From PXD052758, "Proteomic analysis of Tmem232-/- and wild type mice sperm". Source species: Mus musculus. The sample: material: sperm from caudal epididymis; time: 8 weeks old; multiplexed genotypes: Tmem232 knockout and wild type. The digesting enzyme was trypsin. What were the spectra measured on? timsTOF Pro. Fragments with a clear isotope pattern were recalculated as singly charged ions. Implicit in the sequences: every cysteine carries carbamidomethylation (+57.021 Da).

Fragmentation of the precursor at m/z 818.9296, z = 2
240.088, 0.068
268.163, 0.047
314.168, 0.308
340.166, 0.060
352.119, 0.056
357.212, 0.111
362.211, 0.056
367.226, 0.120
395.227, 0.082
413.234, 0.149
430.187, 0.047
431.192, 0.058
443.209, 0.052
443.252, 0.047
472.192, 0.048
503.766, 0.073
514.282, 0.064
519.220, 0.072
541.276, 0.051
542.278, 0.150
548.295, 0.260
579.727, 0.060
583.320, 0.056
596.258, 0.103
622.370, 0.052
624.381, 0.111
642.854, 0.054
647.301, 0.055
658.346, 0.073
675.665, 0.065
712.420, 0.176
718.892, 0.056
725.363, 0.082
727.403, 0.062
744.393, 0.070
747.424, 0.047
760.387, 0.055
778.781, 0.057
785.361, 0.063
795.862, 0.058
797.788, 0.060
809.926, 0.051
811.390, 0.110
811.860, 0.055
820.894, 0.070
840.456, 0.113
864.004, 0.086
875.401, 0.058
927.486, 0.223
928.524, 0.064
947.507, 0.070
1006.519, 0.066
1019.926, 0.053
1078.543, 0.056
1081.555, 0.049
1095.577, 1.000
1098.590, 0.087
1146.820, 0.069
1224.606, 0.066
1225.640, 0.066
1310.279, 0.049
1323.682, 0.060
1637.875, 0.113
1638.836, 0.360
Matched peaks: y6 (624.381); y8 +ES (840.456); y9 +S (927.486); y11 +PA (1095.577); y11 2+ (548.295); y12 +E (1224.606); y13 +V (1323.682); y14 2+ +L (718.892); b3 +EAL (314.168); b4 +V (413.234); b5 +E (542.278); y11-NH3 (1078.543); b4-H2O (395.227); a5 (514.282); p-H2O 2+ (809.926)
Best match: EALVEPASESPRPALA (very likely, 90%)
Molecular formula: C71H117N19O25; Precursor mass error: -1.3 ppm; Protein match: Na(+)/H(+) exchange regulatory cofactor NHE-RF1 (Nherf1, P70441); Position in protein: 266-281; Species: Mus musculus; Peptide ends: one end was not made by the enzyme